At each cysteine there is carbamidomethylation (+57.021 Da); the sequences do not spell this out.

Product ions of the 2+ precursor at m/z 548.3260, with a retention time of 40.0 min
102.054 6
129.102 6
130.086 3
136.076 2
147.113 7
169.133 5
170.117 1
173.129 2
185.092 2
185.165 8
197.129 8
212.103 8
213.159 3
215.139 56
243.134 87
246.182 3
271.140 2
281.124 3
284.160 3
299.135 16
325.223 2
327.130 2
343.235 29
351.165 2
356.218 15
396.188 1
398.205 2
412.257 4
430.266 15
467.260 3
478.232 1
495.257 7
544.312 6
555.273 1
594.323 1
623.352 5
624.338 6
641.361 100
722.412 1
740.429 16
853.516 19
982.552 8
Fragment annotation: {"641.361": "y6", "243.134": "b2", "215.139": "a2", "343.235": "y3", "853.516": "y8", "299.135": "PNS internal", "740.429": "y7", "430.266": "y4", "356.218": "b3", "212.103": "PN internal", "197.129": "VP internal", "982.552": "y9", "185.165": "LV-CO internal", "147.113": "y1", "495.257": "PNSPV internal", "102.054": "E immonium", "129.102": "y1-H2O", "624.338": "y6-NH3", "544.312": "y5", "623.352": "y6-H2O", "169.133": "VP-CO internal", "412.257": "y4-H2O", "284.160": "SPV internal", "246.182": "y2", "130.086": "y1-NH3", "281.124": "PNS-H2O internal", "213.159": "LV internal", "325.223": "y3-H2O", "398.205": "VPNS internal", "185.092": "SP internal", "396.188": "PNSP internal"}
Interpretation: IELVPNSPVK (0.99)
Mods: none | Formula: C50H86N12O15 | Monoisotopic mass: 1094.6336 Da | Error: +3.5 ppm | Cleavages seen: 9 of 9 | Neutral mass: 1094.637 Da | Order not fixed by the main ion series: none

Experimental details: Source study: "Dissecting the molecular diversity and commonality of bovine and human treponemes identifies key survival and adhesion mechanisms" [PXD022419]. Recorded for this sample: organism: Treponema pedis; material: cell pellet. The protease used was trypsin. Run on Q Exactive.